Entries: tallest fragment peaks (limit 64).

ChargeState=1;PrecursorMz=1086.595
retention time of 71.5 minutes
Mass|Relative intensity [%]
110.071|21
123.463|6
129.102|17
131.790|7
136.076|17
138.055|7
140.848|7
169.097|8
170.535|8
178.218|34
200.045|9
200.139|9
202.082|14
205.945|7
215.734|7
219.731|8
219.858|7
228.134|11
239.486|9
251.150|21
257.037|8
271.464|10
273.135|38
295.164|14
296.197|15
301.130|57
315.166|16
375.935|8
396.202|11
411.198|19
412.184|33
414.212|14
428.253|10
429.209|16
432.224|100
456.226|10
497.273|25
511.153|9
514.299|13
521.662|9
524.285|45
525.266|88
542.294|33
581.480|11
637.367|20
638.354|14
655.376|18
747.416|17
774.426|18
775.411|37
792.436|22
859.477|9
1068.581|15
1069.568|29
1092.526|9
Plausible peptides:
#1 QVSNLIHYL	99%
Chemical formula: C50H79N13O14
Calculated monoisotopic mass: 1085.5869 Da
Explained intensity: 72%
Protein: Neutral cholesterol ester hydrolase 1 (NCEH1, Q6PIU2)
Organism: Homo sapiens
Residues whose order the peaks leave open: Q1-V2, Y8-L9
What each peak is: 110.071 is H immonium, 136.076 is Y immonium, 200.139 is a2, 202.082 is internal-SN, 228.134 is b2, 251.150 is internal-IH, 273.135 is internal-HY-CO, 295.164 is y2, 301.130 is internal-HY, 315.166 is b3, 411.198 is b4-H2O, 412.184 is b4-NH3, 414.212 is y3-H2O, 428.253 is internal-SNLI, 429.209 is b4, 432.224 is y3, 514.299 is a5, 524.285 is b5-H2O, 525.266 is b5-NH3, 542.294 is b5, 637.367 is b6-H2O, 638.354 is b6-NH3, 655.376 is b6, 774.426 is b7-H2O, 775.411 is b7-NH3, 792.436 is b7, 1068.581 is prec-H2O, 1069.568 is prec-NH3

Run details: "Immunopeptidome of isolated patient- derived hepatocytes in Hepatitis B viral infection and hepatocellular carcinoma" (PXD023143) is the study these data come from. The sample originates from Homo sapiens. Sample conditions: extract: HLA-I bound peptides (immunoprecipitation). Protease: none. MS/MS on Orbitrap Fusion Lumos, fragmentation by HCD.